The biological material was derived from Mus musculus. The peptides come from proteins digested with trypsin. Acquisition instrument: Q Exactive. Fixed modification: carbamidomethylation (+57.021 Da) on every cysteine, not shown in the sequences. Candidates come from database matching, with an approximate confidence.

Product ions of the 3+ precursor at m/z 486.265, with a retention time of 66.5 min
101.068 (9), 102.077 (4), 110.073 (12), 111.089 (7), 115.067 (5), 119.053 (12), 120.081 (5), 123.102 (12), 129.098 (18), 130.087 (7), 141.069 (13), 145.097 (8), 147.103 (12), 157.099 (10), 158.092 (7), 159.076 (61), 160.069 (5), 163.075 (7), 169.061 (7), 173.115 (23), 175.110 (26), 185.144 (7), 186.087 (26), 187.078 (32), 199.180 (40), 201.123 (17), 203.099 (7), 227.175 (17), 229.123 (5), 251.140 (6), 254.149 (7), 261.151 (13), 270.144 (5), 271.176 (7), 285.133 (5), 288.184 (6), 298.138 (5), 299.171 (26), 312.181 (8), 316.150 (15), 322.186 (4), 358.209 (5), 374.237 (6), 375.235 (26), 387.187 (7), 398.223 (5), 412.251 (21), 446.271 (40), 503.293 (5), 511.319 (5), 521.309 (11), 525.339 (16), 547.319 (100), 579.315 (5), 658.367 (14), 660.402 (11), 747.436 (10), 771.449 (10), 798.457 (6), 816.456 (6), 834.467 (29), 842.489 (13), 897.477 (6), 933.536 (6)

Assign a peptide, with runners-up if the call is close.
DALSDLALHFLNK
Probability: 99%

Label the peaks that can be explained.
a2 = 159.076; y5 = 658.367; y2 = 261.151; y7 = 842.489; Imm-H = 110.073; y4 = 521.309; y6 = 771.449; y1-NH3 = 130.087; b2-H2O = 169.061; b4 = 387.187; y3 = 374.237; Imm-F = 120.081; y10(2+) = 579.315; y4-H2O = 503.293

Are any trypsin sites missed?
The peptide contains none.

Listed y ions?
y2, y3, y4, y5, y6, y7 and y10.

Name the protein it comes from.
T-complex protein 1 subunit delta (Cct4, P80315), residues 307 to 319.